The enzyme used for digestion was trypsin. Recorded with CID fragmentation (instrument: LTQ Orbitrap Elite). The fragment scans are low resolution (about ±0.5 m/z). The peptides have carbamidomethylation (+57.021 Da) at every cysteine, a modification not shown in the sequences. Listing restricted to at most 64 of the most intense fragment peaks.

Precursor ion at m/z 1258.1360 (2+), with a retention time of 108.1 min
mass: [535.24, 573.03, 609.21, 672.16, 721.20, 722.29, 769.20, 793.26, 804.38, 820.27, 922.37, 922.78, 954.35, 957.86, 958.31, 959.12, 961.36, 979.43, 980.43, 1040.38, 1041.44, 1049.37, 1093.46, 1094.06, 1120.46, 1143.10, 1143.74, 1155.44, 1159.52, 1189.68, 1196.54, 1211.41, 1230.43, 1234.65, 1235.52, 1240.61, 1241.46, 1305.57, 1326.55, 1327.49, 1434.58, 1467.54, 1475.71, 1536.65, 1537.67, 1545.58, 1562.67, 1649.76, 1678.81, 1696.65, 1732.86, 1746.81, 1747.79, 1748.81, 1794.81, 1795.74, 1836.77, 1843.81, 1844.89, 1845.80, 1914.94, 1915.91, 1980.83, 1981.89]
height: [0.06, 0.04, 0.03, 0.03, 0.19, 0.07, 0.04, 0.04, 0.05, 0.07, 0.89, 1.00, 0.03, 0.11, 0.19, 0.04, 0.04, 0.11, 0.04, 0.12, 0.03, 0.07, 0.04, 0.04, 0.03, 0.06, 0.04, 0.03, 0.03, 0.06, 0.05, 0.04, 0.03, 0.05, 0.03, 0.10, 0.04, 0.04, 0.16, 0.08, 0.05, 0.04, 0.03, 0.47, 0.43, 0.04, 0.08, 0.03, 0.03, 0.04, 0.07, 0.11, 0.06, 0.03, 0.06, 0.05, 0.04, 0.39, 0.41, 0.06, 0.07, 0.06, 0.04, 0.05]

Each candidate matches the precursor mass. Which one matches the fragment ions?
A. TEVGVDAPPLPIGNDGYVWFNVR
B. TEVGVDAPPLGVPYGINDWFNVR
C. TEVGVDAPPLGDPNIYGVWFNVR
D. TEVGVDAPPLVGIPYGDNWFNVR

A, TEVGVDAPPLPIGNDGYVWFNVR.

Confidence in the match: 0.99
Assignments:
535.24  y(4)
672.16  b(7)
721.20  y(5)
722.29  y(5) isotope
769.20  b(8)
820.27  y(6)
922.78  y(16)(2+)
958.31  y(17)(2+)
961.36  b(10)-H2O
979.43  b(10)
980.43  b(10) isotope
1040.38  y(8)
1041.44  y(8) isotope
1093.46  y(20)(2+)
1143.10  y(21)(2+)
1155.44  y(9)
1189.68  b(12)
1326.55  y(11)
1327.49  y(11) isotope
1475.71  b(15)
1536.65  y(13)
1537.67  y(13) isotope
1649.76  y(14)
1678.81  b(17)-NH3
1746.81  y(15)
1747.79  y(15) isotope
1794.81  b(18)
1795.74  b(18) isotope
1843.81  y(16)
1844.89  y(16) isotope
1914.94  y(17)
1915.91  y(17) isotope
1980.83  b(19)
1981.89  b(19) isotope